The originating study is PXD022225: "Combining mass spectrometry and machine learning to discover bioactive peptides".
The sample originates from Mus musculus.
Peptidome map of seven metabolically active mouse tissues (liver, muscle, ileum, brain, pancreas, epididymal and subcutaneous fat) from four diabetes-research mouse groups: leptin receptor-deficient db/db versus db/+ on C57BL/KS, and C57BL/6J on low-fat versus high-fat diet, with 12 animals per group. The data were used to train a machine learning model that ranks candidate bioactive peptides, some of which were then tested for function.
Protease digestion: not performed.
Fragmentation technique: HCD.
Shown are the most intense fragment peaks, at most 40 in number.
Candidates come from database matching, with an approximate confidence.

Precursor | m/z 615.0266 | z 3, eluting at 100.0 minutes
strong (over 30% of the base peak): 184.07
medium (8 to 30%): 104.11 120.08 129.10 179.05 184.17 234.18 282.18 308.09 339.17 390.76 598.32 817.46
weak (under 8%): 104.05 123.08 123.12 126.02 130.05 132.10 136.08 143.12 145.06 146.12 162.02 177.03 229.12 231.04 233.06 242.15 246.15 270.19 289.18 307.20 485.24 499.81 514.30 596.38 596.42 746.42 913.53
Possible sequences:
* KLKIAGNMGLAMKLQNL: 90%
Modifications: none
Calculated mass: 1842.0583 Da
Share of listed intensity explained: 11%
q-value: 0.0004
Protein match: Sterol carrier protein 2 (Scp2, P32020)
Order not shown by the fragments: K1-G9, M12-Q15
Peak identities: 132.10 = y1; 246.15 = y2; 746.42 = y6; 817.46 = y7; 913.53 = b9; 229.12 = y2-17; 104.05 = immonium M